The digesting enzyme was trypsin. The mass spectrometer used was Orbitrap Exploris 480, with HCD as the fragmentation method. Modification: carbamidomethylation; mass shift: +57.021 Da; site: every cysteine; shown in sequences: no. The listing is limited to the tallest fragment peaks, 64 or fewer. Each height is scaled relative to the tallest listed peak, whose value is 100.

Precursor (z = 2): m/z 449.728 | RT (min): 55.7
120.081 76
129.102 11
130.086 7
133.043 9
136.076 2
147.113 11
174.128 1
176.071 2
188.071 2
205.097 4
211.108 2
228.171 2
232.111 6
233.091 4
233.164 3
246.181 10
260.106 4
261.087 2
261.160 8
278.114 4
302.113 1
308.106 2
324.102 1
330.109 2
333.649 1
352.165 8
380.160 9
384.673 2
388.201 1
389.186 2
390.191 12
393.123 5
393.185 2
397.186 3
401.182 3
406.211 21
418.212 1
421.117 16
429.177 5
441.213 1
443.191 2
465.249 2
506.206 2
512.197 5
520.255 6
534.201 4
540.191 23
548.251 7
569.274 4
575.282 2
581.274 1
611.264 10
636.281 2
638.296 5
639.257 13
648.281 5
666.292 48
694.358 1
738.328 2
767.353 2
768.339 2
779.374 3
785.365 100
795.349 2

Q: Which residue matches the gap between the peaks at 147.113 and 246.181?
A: It works out to 99.068, which fits valine (V) (residue mass 99.068).

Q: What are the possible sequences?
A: LFS[Dehydrated]YCVK, probability 90%

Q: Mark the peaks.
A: {"imm. F": 120.081, "y(1)-H2O": 129.102, "y(1)-NH3": 130.086, "imm. C(cam)": 133.043, "imm. Y": 136.076, "y(1)": 147.113, "internal S[Dehydrated]Y-CO": 205.097, "y(2)-H2O": 228.171, "internal CV-CO": 232.111, "internal S[Dehydrated]Y": 233.091, "a(2)": 233.164, "y(2)": 246.181, "internal CV": 260.106, "b(2)": 261.160, "internal YC": 324.102, "internal FS[Dehydrated]Y": 380.160, "y(6)-NH3²⁺": 384.673, "y(3)-H2O": 388.201, "y(3)-NH3": 389.186, "internal S[Dehydrated]YC": 393.123, "y(6)²⁺": 393.185, "y(3)": 406.211, "prec-NH3²⁺": 441.213, "internal FS[Dehydrated]YC": 540.191, "y(4)": 569.274, "y(5)": 638.296, "y(6)-H2O": 767.353, "y(6)-NH3": 768.339, "y(6)": 785.365}

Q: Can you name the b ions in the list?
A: b2.